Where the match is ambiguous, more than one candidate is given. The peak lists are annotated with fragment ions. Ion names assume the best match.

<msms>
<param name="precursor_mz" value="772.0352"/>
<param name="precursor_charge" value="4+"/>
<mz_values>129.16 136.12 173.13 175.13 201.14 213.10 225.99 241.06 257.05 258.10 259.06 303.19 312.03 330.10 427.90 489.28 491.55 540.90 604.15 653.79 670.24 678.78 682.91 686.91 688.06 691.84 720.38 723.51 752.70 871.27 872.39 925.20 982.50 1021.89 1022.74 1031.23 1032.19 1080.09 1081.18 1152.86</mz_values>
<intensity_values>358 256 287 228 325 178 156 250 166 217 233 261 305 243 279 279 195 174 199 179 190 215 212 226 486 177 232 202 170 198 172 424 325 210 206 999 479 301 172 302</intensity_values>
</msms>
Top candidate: unknown

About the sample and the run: The sample was taken from Mus musculus. Experimental condition: material: endothelial cells; extract: phosphopeptide enrichment, TiO2. Instrument of acquisition: Orbitrap Fusion Lumos. The fragment scans are low resolution (about ±0.5 m/z).